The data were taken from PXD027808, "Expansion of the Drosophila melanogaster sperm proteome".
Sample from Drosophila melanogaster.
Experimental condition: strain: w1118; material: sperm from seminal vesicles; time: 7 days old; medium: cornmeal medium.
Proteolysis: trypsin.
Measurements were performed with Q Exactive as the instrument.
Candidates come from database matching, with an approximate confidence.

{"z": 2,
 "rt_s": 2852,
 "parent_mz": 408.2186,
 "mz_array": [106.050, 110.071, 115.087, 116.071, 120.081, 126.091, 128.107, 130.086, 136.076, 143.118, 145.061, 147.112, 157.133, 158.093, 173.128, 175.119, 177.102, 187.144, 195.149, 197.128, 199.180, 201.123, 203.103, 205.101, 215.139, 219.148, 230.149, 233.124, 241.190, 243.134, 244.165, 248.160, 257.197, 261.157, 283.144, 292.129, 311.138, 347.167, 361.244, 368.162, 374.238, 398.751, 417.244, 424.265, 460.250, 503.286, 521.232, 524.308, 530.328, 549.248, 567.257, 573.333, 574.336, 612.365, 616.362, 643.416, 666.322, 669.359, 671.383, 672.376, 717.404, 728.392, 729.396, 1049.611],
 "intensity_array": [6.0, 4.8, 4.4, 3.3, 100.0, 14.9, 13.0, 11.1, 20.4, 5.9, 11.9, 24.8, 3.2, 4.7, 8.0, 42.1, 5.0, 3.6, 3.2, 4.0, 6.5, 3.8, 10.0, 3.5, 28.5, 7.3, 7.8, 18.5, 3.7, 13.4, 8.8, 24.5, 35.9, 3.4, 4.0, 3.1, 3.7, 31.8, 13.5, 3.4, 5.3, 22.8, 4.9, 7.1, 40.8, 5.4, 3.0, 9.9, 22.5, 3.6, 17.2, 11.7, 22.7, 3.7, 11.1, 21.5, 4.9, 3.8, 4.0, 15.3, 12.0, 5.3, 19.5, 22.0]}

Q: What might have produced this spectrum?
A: SGFYLTK
Estimated probability: 0.99
Alternative assignments: none

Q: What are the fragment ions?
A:
120.081	Imm-F
130.086	y1-NH3
136.076	Imm-Y
145.061	b2
147.112	y1
230.149	y2-H2O
248.160	y2
292.129	b3
361.244	y3
368.162	int(GFY)
524.308	y4
671.383	y5
728.392	y6

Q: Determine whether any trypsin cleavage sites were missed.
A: There are none.

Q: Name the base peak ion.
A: Assignment for m/z 120.081: Imm-F, i.e. the immonium ion of phenylalanine.

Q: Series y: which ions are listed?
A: y1, y2, y3, y4, y5 and y6.

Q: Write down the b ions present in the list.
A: b2 and b3.